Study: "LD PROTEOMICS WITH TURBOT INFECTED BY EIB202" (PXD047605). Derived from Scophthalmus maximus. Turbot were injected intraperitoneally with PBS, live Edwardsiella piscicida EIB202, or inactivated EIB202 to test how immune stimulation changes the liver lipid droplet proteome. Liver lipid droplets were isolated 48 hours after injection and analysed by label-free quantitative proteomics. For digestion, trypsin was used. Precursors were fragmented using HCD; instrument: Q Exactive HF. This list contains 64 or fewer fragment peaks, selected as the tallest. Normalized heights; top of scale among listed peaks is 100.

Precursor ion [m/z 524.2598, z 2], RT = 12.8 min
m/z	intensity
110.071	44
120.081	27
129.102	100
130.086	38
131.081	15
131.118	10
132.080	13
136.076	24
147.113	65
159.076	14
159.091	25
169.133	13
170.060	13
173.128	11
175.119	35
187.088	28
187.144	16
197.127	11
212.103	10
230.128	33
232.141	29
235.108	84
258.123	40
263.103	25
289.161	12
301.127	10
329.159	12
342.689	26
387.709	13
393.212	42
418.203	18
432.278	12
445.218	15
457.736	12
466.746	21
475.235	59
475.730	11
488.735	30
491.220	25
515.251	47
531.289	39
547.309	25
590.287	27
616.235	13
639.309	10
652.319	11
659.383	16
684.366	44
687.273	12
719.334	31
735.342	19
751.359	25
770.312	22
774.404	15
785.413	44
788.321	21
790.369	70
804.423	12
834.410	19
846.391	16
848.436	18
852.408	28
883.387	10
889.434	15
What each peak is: 147.113 y1; 432.278 y4; 547.309 y5; 684.366 y6; 342.689 y6++; 785.413 y7; 393.212 y7++; 466.746 y8++; 263.103 b2; 616.235 b5; 687.273 b6; 788.321 b7; 129.102 y1-H2O; 130.086 y1-NH3; 457.736 y8-H2O++; 770.312 b7-H2O; 883.387 b8-H2O; 235.108 a2; 515.251 precursor-H2O++; 110.071 H immonium; 120.081 F immonium
Assignment: DFTHDATLK [high, 99%]
Mods: none | Chemical formula: C46H70N12O16 | Precursor error: +1.7 ppm | Bond coverage: 8 of 8 | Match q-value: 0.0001 | Order taken from the database: none